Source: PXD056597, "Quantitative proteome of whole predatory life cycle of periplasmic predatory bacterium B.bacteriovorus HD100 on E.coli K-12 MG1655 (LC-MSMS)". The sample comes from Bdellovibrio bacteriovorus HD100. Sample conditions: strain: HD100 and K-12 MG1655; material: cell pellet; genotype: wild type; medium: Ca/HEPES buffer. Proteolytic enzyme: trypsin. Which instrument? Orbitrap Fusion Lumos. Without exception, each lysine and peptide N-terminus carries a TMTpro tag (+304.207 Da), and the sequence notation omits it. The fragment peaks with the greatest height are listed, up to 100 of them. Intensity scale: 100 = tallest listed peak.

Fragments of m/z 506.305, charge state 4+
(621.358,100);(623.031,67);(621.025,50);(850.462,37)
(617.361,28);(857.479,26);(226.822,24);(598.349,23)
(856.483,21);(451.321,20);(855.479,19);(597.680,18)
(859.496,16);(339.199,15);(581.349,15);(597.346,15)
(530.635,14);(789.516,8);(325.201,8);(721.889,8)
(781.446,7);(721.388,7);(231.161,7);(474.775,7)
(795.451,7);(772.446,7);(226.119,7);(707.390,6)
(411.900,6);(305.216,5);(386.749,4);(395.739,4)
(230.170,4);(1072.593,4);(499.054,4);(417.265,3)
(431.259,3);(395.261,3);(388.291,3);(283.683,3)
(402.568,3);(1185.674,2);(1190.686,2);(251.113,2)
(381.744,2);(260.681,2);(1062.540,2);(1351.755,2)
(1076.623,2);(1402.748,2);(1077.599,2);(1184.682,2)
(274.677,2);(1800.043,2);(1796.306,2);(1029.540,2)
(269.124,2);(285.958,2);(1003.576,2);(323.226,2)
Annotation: y1 +K (451.321) | y4 +PQI (789.516) | y4^2 (395.261) | y7^2 +SER (581.349) | y11^2 (781.446) | b1^2 +R (231.161) | b2^2 +S (274.677) | b3^2 +E (339.199) | b4^2 +L (395.739) | b5^2 +A (431.259) | b6^2 +S (474.775) | b8^3 +ER (411.900) | y4-17^2 (386.749) | y11-18^2 (772.446) | b10-17^2 (721.388) | cleaved tag (305.216) | b10-17^2 M+1 (721.889)
Potential peptides:
  RSELASERPQIK | very high, 99%
Molecular formula: C75[13C]14H154N22[15N]4O26 | Matched intensity: 19% | Bond coverage: 8 of 11 | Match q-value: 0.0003 | Precursor neutral mass: 2021.191 Da